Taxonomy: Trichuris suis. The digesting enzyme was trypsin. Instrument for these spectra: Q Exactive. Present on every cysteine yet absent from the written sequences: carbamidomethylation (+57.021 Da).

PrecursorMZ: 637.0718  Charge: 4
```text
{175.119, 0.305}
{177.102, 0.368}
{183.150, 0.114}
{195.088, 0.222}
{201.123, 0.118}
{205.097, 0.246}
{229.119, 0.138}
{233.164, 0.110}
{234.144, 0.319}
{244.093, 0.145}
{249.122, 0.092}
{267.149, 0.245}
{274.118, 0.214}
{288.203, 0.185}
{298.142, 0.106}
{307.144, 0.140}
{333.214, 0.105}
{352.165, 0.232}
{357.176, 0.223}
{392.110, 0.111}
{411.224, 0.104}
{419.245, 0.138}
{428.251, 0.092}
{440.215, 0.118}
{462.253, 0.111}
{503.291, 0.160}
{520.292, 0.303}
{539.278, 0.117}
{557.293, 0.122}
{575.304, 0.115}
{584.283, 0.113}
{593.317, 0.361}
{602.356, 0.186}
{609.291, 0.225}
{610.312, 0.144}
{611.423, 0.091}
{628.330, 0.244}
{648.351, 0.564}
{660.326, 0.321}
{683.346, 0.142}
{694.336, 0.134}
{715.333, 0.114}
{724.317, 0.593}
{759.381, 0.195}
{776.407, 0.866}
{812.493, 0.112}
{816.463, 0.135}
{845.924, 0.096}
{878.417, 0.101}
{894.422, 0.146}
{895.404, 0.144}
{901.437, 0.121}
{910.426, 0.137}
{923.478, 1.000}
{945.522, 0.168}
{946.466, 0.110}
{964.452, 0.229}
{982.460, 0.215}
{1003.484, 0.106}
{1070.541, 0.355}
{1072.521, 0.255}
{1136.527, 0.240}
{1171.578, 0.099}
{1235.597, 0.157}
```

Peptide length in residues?
Its length is 25 residues.

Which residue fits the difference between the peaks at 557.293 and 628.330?
A difference of 71.037 is observed; it matches alanine (A), residue mass 71.037.

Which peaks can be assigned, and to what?
- 234.144: y2
- 244.093: int GAD
- 333.214: y3
- 357.176: b4
- 392.110: int DM(ox)E
- 462.253: y4
- 539.278: b6-H2O
- 557.293: b6
- 609.291: y5
- 610.312: b7-H2O
- 628.330: b7
- 715.333: y14++
- 724.317: y6
- 845.924: b18-H2O++
- 894.422: y8
- 901.437: y17-NH3++
- 1072.521: y11-CH4SO
- 1136.527: y11
- 1235.597: y12

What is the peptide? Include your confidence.
1) LGADVTAVEFLGHVGGQGIDM(ox)EVSK (confident, 99%)